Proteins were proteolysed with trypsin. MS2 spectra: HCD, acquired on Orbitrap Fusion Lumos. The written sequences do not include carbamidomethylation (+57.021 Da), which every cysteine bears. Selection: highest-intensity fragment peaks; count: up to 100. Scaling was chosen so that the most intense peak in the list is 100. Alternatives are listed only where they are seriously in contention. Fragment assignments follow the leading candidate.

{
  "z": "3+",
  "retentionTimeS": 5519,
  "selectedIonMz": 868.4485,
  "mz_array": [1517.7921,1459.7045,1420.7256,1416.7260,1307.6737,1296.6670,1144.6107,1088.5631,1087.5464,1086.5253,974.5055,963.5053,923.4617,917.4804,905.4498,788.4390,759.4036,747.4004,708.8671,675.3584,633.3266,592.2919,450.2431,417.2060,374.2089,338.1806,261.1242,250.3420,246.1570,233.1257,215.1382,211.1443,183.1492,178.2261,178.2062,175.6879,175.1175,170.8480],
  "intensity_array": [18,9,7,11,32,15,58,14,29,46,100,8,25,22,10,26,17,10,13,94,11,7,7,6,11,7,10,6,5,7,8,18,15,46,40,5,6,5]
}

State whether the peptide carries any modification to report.
Yes. Modification(s): a diglycine remnant of ubiquitin on K3.

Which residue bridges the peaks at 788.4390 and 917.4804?
A residue mass of 129.0426, that of glutamate (E), matches the observed gap of 129.0414.

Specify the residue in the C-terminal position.
R = arginine.

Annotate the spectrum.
[(175.1175, "y1 +R"), (246.1570, "y2 +A"), (450.2431, "y4 +GF"), (675.3584, "y6 +PQ"), (338.1806, "y6(2+)"), (788.4390, "y7 +L"), (917.4804, "y8 +E"), (974.5055, "y9 +G"), (1144.6107, "y11 +GL"), (1307.6737, "y12 +Y"), (1517.7921, "y14 +PL"), (759.4036, "y14(2+)"), (923.4617, "b7"), (1086.5253, "b8 +Y"), (592.2919, "b9(2+) +P"), (1296.6670, "b10 +L"), (1459.7045, "b11 +Y"), (905.4498, "b7-H2O"), (183.1492, "int. PL-CO"), (211.1443, "int. PL"), (261.1242, "int. PY"), (374.2089, "int. PYL")]

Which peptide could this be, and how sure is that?
YGK[+114.0429]SPYLYPLYGLGELPQGFAR (99%)

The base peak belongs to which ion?
The peak at m/z 974.5055 is assigned to y9, which represents the last 9 residues (GELPQGFAR), charge 1+.

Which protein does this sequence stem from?
Rab GDP dissociation inhibitor alpha (GDI1, P31150), residues 219 to 240; number of other genes with the same peptide: 1.